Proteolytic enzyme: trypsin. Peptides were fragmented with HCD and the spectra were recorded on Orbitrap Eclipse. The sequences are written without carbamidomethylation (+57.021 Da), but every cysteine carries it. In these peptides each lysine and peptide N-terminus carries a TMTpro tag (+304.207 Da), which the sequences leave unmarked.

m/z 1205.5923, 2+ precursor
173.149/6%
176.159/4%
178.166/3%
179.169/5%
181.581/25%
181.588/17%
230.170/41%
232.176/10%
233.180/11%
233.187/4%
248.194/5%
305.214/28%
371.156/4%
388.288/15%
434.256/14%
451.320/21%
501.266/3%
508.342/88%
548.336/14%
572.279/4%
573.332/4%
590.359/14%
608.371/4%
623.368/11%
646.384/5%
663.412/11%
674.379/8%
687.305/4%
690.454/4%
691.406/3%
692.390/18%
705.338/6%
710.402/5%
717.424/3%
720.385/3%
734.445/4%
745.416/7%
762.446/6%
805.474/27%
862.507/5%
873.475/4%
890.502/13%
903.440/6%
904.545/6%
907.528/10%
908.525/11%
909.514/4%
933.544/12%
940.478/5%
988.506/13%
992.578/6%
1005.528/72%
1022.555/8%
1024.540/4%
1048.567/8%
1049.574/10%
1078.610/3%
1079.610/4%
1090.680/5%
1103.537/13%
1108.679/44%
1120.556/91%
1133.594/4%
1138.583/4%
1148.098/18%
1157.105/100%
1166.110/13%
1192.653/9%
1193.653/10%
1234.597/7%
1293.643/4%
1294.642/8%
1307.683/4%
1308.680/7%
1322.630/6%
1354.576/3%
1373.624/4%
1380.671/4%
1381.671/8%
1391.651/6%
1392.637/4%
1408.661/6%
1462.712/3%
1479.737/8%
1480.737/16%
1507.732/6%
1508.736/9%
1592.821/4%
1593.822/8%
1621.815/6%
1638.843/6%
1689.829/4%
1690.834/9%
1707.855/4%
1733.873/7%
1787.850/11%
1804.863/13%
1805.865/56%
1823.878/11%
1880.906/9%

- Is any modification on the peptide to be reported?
  Yes, the following: phosphorylation on S13.

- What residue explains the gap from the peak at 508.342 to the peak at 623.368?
  The separation is 115.026, consistent with aspartate (D) at residue mass 115.027.

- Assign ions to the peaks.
  y1 = 451.320, y2 = 508.342, y3 = 623.368, b1 = 434.256, b2 = 590.359, b3 = 691.406, b4 = 762.446, b5 = 890.502, b6 = 1005.528, b7 = 1120.556, b8 = 1234.597, b10 = 1408.661, b11 = 1507.732, y4-H3PO4 = 692.390, y5-H3PO4 = 805.474, y6-H3PO4 = 904.545, y8-H3PO4 = 1078.610, y9-H3PO4 = 1192.653, y10-H3PO4 = 1307.683, b2-NH3 = 573.332, b3-NH3 = 674.379, b4-NH3 = 745.416, b5-NH3 = 873.475, b6-NH3 = 988.506, b7-NH3 = 1103.537, b13-H3PO4 = 1689.829, b14-H3PO4 = 1804.863, a3 = 663.412, a4 = 734.445, a5 = 862.507, a10 = 1380.671, a11 = 1479.737, intact tag = 305.214, y8-H3PO4 isotope = 1079.610, y9-H3PO4 isotope = 1193.653, b11 isotope = 1508.736

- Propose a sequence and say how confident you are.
  ERTAQDDNSSVLS(+79.97)DGK
Estimated confidence: 99%
Next best: n/a

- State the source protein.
  26S proteasome regulatory subunit RPN2, putative (PF3D7_1466300, Q8IKH3), residues 1012 to 1027.